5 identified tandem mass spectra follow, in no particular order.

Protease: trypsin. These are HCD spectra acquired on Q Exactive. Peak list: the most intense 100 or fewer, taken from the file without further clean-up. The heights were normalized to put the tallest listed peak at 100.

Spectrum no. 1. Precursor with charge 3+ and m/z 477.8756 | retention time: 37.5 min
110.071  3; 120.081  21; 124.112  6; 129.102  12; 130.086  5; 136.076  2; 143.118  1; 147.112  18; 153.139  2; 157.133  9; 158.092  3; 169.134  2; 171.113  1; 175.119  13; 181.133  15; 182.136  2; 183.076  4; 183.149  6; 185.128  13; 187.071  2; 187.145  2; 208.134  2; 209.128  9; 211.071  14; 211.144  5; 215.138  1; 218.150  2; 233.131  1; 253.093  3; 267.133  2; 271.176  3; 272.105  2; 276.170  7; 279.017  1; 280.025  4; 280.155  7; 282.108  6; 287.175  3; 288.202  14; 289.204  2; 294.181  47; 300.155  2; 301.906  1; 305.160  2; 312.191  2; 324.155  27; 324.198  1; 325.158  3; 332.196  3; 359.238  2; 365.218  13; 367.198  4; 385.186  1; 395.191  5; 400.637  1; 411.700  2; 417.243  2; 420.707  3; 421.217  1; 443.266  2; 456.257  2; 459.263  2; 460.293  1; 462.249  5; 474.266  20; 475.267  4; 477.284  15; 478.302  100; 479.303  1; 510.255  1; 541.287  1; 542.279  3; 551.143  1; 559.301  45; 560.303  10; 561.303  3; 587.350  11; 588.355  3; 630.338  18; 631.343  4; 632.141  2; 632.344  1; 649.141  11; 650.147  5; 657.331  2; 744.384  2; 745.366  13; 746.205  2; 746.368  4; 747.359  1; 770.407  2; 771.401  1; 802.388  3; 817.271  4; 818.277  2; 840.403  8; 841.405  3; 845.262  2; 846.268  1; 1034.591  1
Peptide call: DHLDDPVIGELR, carrying an iron(III) ion in place of three protons (+52.911 Da) at an undetermined site (90%)
Precursor neutral mass: 1430.605 Da
Ions assigned: 175.119 [y_1] | 288.202 [y_2] | 417.243 [y_3] | 209.128 [y_3++] | 474.266 [y_4] | 587.350 [y_5] | 294.181 [y_5++] | 253.093 [b_2] | 649.141 [b_5] | 845.262 [b_7] | 158.092 [y_1-NH3] | 271.176 [y_2-NH3] | 456.257 [y_4-H2O] | 817.271 [a_7] | 300.155 [internal IGE] | 110.071 [imm H] | 289.204 [y_2 13C] | 475.267 [y_4 13C] | 588.355 [y_5 13C] | 650.147 [b_5 13C] | 818.277 [a_7 13C] | 846.268 [b_7 13C]

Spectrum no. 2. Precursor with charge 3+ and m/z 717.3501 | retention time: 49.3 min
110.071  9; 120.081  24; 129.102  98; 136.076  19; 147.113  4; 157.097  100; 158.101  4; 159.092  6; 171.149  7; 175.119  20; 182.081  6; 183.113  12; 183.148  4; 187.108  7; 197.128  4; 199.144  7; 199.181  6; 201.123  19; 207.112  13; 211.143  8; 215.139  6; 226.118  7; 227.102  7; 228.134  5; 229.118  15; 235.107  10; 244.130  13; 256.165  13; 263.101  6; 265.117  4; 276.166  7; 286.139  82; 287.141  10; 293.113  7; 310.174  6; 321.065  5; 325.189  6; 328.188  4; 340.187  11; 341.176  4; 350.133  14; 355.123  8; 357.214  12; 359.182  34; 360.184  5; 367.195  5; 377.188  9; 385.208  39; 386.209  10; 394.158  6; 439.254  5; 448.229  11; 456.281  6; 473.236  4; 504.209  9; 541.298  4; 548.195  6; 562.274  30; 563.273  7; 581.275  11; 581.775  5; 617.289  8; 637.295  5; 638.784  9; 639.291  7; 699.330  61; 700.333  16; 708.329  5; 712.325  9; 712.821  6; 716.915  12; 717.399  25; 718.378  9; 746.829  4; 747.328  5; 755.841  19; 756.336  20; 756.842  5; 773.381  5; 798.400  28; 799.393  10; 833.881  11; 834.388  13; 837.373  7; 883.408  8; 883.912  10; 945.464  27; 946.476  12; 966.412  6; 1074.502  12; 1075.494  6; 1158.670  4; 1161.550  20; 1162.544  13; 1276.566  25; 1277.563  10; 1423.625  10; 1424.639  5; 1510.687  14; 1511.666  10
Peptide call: GVEVVGVSFDSEFVHNAW[Oxidation]R (90%)
Precursor neutral mass: 2149.028 Da
Ions assigned: 175.119 [y_1] | 377.188 [y_2] | 448.229 [y_3] | 562.274 [y_4] | 699.330 [y_5] | 798.400 [y_6] | 945.464 [y_7] | 473.236 [y_7++] | 1074.502 [y_8] | 1161.550 [y_9] | 581.275 [y_9++] | 1276.566 [y_10] | 638.784 [y_10++] | 1423.625 [y_11] | 712.325 [y_11++] | 1510.687 [y_12] | 755.841 [y_12++] | 833.881 [y_14++] | 883.408 [y_15++] | 157.097 [b_2] | 286.139 [b_3] | 385.208 [b_4] | 541.298 [b_6] | 359.182 [y_2-H2O] | 746.829 [y_12-H2O++] | 747.328 [y_12-NH3++] | 367.195 [b_4-H2O] | 129.102 [a_2] | 357.214 [a_4] | 171.149 [internal VV-CO] | 187.108 [internal VS] | 199.144 [internal VV] | 201.123 [internal VE-CO] | 207.112 [internal SF-CO] | 226.118 [internal GVS-H2O] | 229.118 [internal VE] | 235.107 [internal SF] | 244.130 [internal GVS] | 256.165 [internal VVG] | 263.101 [internal FD] | 310.174 [internal VEV-H2O] | 328.188 [internal VEV] | 350.133 [internal SFD] | 110.071 [imm H] | 120.081 [imm F] | 159.092 [imm W] | 158.101 [b_2 13C] | 287.141 [b_3 13C] | 360.184 [y_2-H2O 13C] | 386.209 [b_4 13C] | 563.273 [y_4 13C] | 581.775 [y_9++ 13C] | 639.291 [y_10++ 13C] | 700.333 [y_5 13C] | 712.821 [y_11++ 13C] | 756.336 [y_12++ 13C] | 756.842 [y_12++ 13C2] | 834.388 [y_14++ 13C] | 883.912 [y_15++ 13C] | 1162.544 [y_9 13C] | 1277.563 [y_10 13C] | 1424.639 [y_11 13C]

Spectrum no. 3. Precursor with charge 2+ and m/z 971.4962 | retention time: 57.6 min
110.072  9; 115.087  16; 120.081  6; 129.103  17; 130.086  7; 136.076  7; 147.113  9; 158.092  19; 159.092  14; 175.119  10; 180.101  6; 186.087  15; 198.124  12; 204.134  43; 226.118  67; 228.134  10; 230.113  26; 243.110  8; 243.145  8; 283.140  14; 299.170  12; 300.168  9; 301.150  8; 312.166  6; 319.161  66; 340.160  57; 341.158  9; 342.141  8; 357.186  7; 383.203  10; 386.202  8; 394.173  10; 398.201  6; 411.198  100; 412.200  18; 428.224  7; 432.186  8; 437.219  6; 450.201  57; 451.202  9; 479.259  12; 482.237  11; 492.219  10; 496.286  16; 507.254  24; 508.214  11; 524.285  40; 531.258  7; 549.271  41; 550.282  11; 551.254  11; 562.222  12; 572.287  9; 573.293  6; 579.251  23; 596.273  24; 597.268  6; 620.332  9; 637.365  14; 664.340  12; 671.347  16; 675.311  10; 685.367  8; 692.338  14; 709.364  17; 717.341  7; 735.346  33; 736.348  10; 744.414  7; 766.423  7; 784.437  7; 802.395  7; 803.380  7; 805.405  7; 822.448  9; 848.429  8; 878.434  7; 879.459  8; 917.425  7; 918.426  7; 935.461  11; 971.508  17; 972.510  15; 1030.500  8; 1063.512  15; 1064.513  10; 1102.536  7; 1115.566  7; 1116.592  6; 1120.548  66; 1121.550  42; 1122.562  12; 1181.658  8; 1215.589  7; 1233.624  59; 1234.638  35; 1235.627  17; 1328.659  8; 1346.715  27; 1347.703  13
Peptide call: NAPQNAIIGGASLWVMN[Deamidated]GK (99%)
Precursor neutral mass: 1940.978 Da
Ions assigned: 147.113 [y_1] | 204.134 [y_2] | 319.161 [y_3] | 450.201 [y_4] | 549.271 [y_5] | 735.346 [y_6] | 848.429 [y_7] | 935.461 [y_8] | 1063.512 [y_10] | 1120.548 [y_11] | 1233.624 [y_12] | 1346.715 [y_13] | 186.087 [b_2] | 283.140 [b_3] | 411.198 [b_4] | 596.273 [b_6] | 709.364 [b_7] | 822.448 [b_8] | 879.459 [b_9] | 129.103 [y_1-H2O] | 130.086 [y_1-NH3] | 301.150 [y_3-H2O] | 1102.536 [y_11-H2O] | 394.173 [b_4-NH3] | 508.214 [b_5-NH3] | 579.251 [b_6-NH3] | 692.338 [b_7-NH3] | 805.405 [b_8-NH3] | 158.092 [a_2] | 383.203 [a_4] | 198.124 [internal PQ-CO] | 226.118 [internal PQ] | 228.134 [internal IGG] | 243.110 [internal QN] | 299.170 [internal NAI] | 300.168 [internal LW] | 340.160 [internal PQN] | 524.285 [internal PQNAI] | 637.365 [internal PQNAII] | 159.092 [imm W] | 412.200 [b_4 13C] | 451.202 [y_4 13C] | 736.348 [y_6 13C] | 1064.513 [y_10 13C] | 1121.550 [y_11 13C] | 1122.562 [y_11 13C2] | 1234.638 [y_12 13C]

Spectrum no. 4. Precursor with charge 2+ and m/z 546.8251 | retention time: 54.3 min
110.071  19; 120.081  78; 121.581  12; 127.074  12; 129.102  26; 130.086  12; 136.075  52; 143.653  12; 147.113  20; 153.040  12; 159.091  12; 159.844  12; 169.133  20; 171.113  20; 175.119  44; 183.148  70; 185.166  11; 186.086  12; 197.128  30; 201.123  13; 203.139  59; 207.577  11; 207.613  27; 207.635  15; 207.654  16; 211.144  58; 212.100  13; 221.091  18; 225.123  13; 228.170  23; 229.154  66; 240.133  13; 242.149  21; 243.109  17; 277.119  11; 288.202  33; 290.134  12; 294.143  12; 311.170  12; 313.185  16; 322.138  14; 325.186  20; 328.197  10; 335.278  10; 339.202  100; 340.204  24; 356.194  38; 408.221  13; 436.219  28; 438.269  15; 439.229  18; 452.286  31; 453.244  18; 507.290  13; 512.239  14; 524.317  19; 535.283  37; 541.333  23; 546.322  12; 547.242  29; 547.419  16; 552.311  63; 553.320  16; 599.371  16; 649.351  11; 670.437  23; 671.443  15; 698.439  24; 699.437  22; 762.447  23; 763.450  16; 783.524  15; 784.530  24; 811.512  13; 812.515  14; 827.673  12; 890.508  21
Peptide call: LGANPVPLQLA (99%)
Precursor neutral mass: 1091.636 Da | Cleavage: one end was not made by the enzyme
Ions assigned: 203.139 [y_2] | 541.333 [y_5] | 171.113 [b_2] | 242.149 [b_3] | 356.194 [b_4] | 453.244 [b_5] | 552.311 [b_6] | 762.447 [b_8] | 890.508 [b_9] | 313.185 [y_3-H2O] | 436.219 [b_5-NH3] | 535.283 [b_6-NH3] | 328.197 [a_4] | 524.317 [a_6] | 243.109 [internal GAN] | 311.170 [internal NPV] | 339.202 [internal PLQ] | 408.221 [internal NPVP] | 438.269 [internal VPLQ] | 452.286 [internal PLQL] | 340.204 [internal PLQ 13C] | 763.450 [b_8 13C]

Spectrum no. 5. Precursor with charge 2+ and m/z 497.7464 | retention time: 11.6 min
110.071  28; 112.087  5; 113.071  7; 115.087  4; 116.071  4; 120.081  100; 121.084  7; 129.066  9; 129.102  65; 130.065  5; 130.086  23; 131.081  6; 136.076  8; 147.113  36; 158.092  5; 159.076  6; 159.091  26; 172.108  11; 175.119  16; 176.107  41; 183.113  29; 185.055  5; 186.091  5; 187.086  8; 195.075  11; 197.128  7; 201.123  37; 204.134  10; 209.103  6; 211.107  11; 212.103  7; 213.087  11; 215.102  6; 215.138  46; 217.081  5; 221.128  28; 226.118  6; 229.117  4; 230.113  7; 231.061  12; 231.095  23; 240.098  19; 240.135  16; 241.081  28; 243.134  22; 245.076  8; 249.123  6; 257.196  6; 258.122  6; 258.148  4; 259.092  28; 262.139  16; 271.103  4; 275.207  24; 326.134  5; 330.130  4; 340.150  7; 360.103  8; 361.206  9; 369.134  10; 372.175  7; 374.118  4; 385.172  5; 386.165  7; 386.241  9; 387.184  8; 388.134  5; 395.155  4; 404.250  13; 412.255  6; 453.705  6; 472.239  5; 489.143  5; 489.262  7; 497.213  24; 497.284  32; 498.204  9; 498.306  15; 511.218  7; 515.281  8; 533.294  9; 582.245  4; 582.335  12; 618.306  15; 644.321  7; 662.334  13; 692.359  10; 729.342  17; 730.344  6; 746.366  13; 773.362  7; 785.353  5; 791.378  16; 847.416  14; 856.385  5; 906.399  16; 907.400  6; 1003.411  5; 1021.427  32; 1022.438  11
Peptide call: FTQEQVDK (99%)
Precursor neutral mass: 993.478 Da | Cleavage: one end was not made by the enzyme
Ions assigned: 147.113 [y_1] | 262.139 [y_2] | 361.206 [y_3] | 489.262 [y_4] | 618.306 [y_5] | 746.366 [y_6] | 847.416 [y_7] | 249.123 [b_2] | 129.102 [y_1-H2O] | 130.086 [y_1-NH3] | 472.239 [y_4-NH3] | 729.342 [y_6-NH3] | 221.128 [a_2] | 386.165 [internal QEQ] | 120.081 [imm F] | 121.084 [imm F 13C] | 730.344 [y_6-NH3 13C]